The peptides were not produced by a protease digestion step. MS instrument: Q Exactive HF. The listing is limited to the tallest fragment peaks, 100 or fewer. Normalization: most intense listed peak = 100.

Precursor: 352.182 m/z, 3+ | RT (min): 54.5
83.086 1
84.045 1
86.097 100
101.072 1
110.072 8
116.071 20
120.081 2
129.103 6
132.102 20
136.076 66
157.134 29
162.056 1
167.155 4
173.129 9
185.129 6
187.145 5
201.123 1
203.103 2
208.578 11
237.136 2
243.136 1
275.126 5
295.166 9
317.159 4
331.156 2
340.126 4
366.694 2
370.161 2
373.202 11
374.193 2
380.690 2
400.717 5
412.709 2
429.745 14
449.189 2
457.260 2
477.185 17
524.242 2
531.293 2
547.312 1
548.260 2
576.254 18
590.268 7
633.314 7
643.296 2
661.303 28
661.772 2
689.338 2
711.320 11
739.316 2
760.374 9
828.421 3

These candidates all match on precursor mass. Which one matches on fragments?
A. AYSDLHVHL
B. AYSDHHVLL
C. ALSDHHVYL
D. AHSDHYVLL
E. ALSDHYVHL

ALSDHHVYL, choice C.

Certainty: 0.98
Assignments: 86.097 (imm(L/I)); 110.072 (imm(H)); 132.102 (y1); 136.076 (imm(Y)); 157.134 (a2); 173.129 (int(LS-CO)); 185.129 (b2); 201.123 (int(LS)); 237.136 (int(HV)); 275.126 (int(HH)); 295.166 (y2); 331.156 (b6^2); 340.126 (int(SDH)); 374.193 (int(HHV)); 380.690 (b7^2); 477.185 (int(SDHH)); 524.242 (b5); 531.293 (y4); 633.314 (a6); 643.296 (b6-H2O); 661.303 (b6); 760.374 (b7)